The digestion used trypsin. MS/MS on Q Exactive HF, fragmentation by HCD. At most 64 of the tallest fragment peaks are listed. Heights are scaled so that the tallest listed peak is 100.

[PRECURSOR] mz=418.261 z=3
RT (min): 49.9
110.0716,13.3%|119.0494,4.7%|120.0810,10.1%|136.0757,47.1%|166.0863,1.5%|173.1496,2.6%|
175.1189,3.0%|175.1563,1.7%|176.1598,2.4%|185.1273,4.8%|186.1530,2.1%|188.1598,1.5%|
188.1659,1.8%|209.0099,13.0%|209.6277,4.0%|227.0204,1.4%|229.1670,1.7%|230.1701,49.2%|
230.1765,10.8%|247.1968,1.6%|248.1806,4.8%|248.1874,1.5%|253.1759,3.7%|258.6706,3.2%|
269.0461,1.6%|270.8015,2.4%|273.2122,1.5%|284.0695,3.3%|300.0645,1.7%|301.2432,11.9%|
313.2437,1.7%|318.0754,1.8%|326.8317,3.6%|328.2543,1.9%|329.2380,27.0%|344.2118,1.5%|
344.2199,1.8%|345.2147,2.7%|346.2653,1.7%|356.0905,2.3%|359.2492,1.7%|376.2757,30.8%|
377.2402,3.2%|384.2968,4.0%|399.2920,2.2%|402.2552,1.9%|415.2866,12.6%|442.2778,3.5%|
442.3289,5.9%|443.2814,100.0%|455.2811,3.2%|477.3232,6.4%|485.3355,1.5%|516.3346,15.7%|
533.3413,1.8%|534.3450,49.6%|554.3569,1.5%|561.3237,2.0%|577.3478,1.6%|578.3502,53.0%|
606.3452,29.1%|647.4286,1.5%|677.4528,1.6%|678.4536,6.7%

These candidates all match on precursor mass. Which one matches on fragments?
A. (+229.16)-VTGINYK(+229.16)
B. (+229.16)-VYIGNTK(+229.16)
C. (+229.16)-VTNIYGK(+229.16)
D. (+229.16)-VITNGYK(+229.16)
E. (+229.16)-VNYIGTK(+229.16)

The answer is (+229.16)-VNYIGTK(+229.16), option E. Totals of matched b and y ions: 2 for A, 3 for B, 2 for C, 3 for D and 7 for E.

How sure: 0.99
Explained peaks: b(2) = 443.2814, a(3) = 578.3502, y(3) = 534.3450, cleaved tag = 230.1701, Y immonium = 136.0757, y(1) = 376.2757, b(3) = 606.3452, b(1) = 329.2380, y(3)-H2O = 516.3346, a(2) = 415.2866, a(1) = 301.2432, y(2) = 477.3232, y(3)-H2O 2+ = 258.6706, y(1)-NH3 = 359.2492, y(4) = 647.4286